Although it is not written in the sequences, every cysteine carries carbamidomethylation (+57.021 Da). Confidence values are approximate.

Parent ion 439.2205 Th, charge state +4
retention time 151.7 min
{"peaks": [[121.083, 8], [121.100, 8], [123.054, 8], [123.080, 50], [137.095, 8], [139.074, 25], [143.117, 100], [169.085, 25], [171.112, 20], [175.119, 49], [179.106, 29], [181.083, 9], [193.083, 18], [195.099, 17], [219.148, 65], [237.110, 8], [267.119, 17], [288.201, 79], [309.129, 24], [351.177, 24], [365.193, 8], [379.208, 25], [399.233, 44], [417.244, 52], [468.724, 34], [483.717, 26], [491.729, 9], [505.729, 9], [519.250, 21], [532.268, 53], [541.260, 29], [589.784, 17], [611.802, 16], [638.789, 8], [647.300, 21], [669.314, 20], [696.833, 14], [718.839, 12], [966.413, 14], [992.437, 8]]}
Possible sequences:
1. AVFVDLEPTVIDEIR with a calcium ion in place of two protons (+37.947 Da) (unlocalised) (40%)
2. anything else (60%)
Observed mass: 1752.853 Da
Annotation:
143.117,a2
171.112,b2
175.119,y1
288.201,y2
399.233,b4-H2O
417.244,b4
532.268,b5
611.802,y10 2+
669.314,y11 2+
718.839,y12 2+
992.437,b9-H2O

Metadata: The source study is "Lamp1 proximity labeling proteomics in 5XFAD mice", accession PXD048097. Biological source: Mus musculus. Experimental condition: treatment: proximity labeling with Lamp1 bait. The proteins had been digested by trypsin. The fragmentation method was HCD, and the measurements were made on Q Exactive.